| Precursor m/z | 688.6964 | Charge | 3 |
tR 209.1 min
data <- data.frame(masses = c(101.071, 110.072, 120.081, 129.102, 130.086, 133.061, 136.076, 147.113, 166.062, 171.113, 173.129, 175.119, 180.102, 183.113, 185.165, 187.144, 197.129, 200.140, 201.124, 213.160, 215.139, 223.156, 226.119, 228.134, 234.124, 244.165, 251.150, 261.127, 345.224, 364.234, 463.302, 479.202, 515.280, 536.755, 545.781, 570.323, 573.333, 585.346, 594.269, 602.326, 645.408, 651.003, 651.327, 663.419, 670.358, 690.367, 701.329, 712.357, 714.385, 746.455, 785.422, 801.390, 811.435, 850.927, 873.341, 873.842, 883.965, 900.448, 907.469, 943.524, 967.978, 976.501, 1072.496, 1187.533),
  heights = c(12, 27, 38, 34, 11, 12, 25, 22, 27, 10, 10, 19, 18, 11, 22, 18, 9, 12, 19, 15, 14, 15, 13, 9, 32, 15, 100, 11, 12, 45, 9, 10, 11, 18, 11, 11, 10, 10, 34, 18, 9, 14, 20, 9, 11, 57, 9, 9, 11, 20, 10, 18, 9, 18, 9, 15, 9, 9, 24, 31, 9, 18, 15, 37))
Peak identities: 147.113 is y1 +K; 244.165 is y2 +P; 585.346 is y5 +NAR; 714.385 is y6 +E; 785.422 is y7 +A; 900.448 is y8 +D; 1072.496 is y10 +GD; 536.755 is y10^2; 1187.533 is y11 +N(deam); 594.269 is y11^2; 701.329 is y13^2 +TI; 801.390 is y15^2 +TV; 850.927 is y16^2 +V; 907.469 is y17^2 +I; 651.003 is y18^3 +H; 251.150 is b2 +IH; 364.234 is b3 +I; 463.302 is b4 +V; 663.419 is b6 +TV; 129.102 is y1-H2O; 130.086 is y1-NH3; 645.408 is b6-H2O; 746.455 is b7-H2O; 223.156 is a2; 173.129 is internal VT-CO; 183.113 is internal VT-H2O; 185.165 is internal IV-CO; 187.144 is internal TI-CO; 197.129 is internal TI-H2O; 201.124 is internal VT; 213.160 is internal IV; 215.139 is internal TI; 110.072 is Imm-H
Top hit: IHIVTVTIN(deam)GDDAENARPK (secure, 99%)
Error: +1.3 ppm
Backbone bonds with an ion: 13 of 18
Protein match: ADP-sugar pyrophosphatase (NUDT5, Q9UKK9)
Position in protein: 141-159
Organism: Homo sapiens
Order not shown by the fragments: T5-V6, T7-I8, G10-D11, N15-R17

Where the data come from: The sample was prepared from Homo sapiens. Sample conditions: extract: multidrug inhibitor bead kinase enrichment; method: 2 m monolithic silica-C18 column, Q Exactive. For these spectra the fragmentation method was HCD.